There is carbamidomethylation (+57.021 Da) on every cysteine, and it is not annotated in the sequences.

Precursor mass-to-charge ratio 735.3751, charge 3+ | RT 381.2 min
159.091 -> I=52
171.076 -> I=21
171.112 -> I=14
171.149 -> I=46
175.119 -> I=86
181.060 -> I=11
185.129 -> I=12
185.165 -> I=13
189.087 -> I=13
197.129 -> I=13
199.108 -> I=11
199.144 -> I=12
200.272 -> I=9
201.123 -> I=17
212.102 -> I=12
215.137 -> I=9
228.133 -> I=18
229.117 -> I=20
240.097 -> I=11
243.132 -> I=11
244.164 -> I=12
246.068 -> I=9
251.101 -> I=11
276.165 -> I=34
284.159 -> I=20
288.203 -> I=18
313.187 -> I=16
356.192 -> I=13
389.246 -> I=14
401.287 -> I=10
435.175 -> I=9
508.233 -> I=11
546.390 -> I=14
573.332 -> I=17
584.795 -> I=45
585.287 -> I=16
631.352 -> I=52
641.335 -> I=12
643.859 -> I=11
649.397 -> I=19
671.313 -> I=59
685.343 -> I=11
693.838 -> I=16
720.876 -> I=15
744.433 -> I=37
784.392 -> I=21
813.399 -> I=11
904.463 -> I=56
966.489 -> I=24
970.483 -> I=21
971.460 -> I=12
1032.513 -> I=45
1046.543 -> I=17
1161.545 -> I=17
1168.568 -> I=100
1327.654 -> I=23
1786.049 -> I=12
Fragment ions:
| m/z | ion |
|---|---|
| 175.119 | y1 +R |
| 276.165 | y2 +T |
| 389.246 | y3 +L |
| 631.352 | y5 +NQ |
| 744.433 | y6 +L |
| 904.463 | y7 +C |
| 1032.513 | y8 +Q |
| 1161.545 | y9 +E |
| 228.133 | b2 +IN |
| 356.192 | b3 +Q |
| 813.399 | b7-H2O |
| 159.091 | Imm-W |
Putative IDs:
1. INQWTSTIVEQCLNQLTR [very high, 99%]
Chemical formula: C94H154N28O31S
Calculated mass: 2203.1056 Da
Error: -0.9 ppm
Explained intensity: 34%
Bonds covered: 10 of 17
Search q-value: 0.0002
Protein: Dynein light chain Tctex-type 1 (TRIADDRAFT_36024, B3RYC2)
Neutral mass: 2203.103 Da
Order not shown by the fragments: I1-N2, W4-V9, N14-Q15

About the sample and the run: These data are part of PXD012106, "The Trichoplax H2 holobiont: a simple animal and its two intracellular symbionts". The analysed material came from Trichoplax sp. H2. Sample conditions: material: whole animals. Digestion was done with trypsin. Spectra were acquired by HCD fragmentation; the instrument was Q Exactive.